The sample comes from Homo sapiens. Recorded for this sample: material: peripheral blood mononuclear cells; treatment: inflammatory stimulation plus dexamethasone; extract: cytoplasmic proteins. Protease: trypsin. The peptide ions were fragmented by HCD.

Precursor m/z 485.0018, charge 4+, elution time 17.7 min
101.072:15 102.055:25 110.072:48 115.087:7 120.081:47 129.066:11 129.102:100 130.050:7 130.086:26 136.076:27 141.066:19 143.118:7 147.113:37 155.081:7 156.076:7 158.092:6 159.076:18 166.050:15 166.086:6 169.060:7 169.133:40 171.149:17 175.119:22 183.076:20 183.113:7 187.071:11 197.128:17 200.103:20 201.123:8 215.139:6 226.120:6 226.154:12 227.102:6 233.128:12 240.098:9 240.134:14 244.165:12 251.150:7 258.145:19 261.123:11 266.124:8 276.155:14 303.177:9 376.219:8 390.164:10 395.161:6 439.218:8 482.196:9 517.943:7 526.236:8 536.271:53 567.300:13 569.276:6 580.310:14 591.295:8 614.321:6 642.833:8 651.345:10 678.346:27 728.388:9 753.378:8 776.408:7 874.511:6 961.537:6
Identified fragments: y1+ +K 147.113; y2+ +E 276.155; y3+ +Y 439.218; y4+ +P 536.271; y7+ +PKI 874.511; y8+ +S 961.537; y10++ +HE 614.321; y11++ +G 642.833; y12++ +A 678.346; y14++ +PV 776.408; y14+++ 517.943; b2+ +AQ 200.103; y1-H2O+ 129.102; y1-NH3+ 130.086; y2-H2O+ 258.145; b2-NH3+ 183.076; b3-NH3+ 240.098; int(AGH) 266.124; int(PYE) 390.164; Q immonium 101.072; E immonium 102.055; H immonium 110.072; Y immonium 136.076
Hits: {"AQGEPVAGHESPKIPYEK": "99%"}
Formula: C86H133N23O28
Precursor mass error: +4.7 ppm
Bond coverage: 11 of 17
Neutral mass: 1935.978 Da
Order not shown by the fragments: A1-Q2, G3-E4, P5-V6, H9-E10, P12-I14